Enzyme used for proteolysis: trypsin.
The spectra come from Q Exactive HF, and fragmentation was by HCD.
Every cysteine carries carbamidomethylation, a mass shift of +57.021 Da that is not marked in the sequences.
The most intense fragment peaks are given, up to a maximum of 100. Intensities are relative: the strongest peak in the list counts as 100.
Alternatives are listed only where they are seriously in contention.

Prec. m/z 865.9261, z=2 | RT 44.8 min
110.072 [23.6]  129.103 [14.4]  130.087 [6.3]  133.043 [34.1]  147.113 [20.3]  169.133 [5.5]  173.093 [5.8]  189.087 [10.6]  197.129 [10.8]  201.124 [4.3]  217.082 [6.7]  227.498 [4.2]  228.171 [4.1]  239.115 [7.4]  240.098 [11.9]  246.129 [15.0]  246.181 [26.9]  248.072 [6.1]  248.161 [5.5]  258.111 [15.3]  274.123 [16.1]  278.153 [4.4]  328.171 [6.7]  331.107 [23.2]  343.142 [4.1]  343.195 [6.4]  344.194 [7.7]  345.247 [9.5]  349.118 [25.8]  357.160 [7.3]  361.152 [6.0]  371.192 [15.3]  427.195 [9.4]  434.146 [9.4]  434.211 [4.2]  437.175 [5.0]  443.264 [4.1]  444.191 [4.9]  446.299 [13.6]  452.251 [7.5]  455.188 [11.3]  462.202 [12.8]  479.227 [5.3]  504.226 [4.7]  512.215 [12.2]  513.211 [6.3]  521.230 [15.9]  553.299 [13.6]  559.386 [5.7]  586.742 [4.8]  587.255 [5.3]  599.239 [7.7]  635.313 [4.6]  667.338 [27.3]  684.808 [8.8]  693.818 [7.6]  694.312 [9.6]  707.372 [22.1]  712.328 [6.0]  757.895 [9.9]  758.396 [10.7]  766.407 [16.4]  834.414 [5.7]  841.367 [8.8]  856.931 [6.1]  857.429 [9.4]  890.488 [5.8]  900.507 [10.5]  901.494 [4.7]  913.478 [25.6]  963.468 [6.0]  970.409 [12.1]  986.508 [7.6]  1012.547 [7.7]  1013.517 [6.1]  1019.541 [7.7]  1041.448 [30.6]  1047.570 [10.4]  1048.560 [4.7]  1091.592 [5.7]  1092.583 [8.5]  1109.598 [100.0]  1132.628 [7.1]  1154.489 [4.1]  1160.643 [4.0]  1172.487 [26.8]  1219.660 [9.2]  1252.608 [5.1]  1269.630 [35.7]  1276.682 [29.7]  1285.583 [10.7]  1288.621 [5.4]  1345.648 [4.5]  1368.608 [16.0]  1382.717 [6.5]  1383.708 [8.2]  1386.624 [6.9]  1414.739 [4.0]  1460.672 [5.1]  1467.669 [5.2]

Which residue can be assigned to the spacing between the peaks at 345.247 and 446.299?
Measured gap 101.052 versus residue mass 101.048: a match to threonine (T).

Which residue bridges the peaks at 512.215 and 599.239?
Here the gap is 87.024, a match for serine (S) with its residue mass of 87.032.

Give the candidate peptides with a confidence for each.
1. SETHGSLEEAMLTVVK (confidence 0.90)

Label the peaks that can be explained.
{"b10": 1041.45, "y12": 1276.68, "y2": 246.18, "b11": 1172.49, "imm(H)": 110.07, "y13 2+": 707.37, "y1": 147.11, "b13-H2O": 1368.61, "b10 2+": 521.23, "y1-H2O": 129.10, "y4": 446.30, "b5": 512.22, "b9": 970.41, "b4": 455.19, "b12": 1285.58, "y14 2+ M+1": 758.40, "a2": 189.09, "y14 2+": 757.90, "b7-H2O": 694.31, "y3": 345.25, "a4": 427.20, "prec-NH3 2+": 857.43, "y11": 1219.66, "b8": 841.37, "b13-H2O 2+": 684.81, "b6": 599.24, "y9": 1019.54, "b13 2+": 693.82, "y10": 1132.63, "b13": 1386.62, "b2": 217.08, "y1-NH3": 130.09, "prec-H2O 2+": 856.93, "b7": 712.33, "y8": 890.49, "y5": 559.39, "b14-H2O": 1467.67, "b4-H2O": 437.18, "b11 2+": 586.74, "b11-H2O": 1154.49, "y2-H2O": 228.17}

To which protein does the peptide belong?
Annexin A8 (ANXA8, Q95L54), residues 234 to 249; it is shared, with other genes numbering 1.

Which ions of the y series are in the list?
y1, y2, y3, y4, y5, y8, y9, y10, y11, y12, y13 and y14.

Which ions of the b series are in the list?
b2, b4, b5, b6, b7, b8, b9, b10, b11, b12 and b13.